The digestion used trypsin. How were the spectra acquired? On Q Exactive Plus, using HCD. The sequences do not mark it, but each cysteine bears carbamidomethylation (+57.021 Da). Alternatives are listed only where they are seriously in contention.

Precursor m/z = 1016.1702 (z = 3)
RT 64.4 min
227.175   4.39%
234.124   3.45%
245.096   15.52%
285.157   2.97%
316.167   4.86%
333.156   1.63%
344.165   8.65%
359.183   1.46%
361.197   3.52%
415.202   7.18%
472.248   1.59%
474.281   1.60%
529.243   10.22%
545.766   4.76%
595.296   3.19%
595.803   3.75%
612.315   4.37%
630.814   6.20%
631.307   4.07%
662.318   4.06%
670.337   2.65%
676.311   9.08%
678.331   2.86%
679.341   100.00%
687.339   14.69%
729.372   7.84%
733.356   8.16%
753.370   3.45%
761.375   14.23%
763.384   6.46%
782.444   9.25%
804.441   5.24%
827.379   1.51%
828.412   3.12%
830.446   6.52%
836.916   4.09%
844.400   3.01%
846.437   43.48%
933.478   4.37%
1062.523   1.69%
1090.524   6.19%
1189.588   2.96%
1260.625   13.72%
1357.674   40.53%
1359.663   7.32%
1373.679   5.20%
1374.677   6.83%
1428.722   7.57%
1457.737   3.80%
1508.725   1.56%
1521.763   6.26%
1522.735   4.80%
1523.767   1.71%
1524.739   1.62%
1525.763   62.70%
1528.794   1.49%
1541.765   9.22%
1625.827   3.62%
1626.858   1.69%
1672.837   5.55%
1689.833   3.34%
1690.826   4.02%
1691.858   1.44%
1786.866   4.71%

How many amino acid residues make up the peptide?
Residues: 28.

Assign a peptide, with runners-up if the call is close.
1. KGM(ox)DTLALPM(ox)VANFPAPPTEEASTAIWR | near certain

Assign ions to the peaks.
245.096 -> int(PM(ox)), 285.157 -> int(VAN), 316.167 -> int(FPA), 333.156 -> b3, 344.165 -> y2-NH3, 361.197 -> y2, 415.202 -> b8-NH3++, 472.248 -> b9++, 474.281 -> y3, 529.243 -> int(PM(ox)VAN), 545.766 -> b10++, 595.296 -> b11++, 595.803 -> b11++ M+1, 630.814 -> b12++, 662.318 -> b6, 670.337 -> y12-H2O++, 676.311 -> int(PM(ox)VANF), 679.341 -> y12++, 733.356 -> b7, 761.375 -> b14++, 763.384 -> y14++, 782.444 -> b8-CH4SO, 804.441 -> y7, 836.916 -> y15++, 846.437 -> b8, 933.478 -> y8, 1062.523 -> y9, 1090.524 -> b10, 1189.588 -> b11, 1260.625 -> b12, 1357.674 -> y12, 1374.677 -> b13, 1428.722 -> y13, 1457.737 -> b14-CH4SO, 1508.725 -> y14-NH3, 1521.763 -> b14, 1525.763 -> y14, 1625.827 -> b16-CH4SO, 1672.837 -> y15, 1689.833 -> b16, 1690.826 -> b16 M+1, 1786.866 -> b17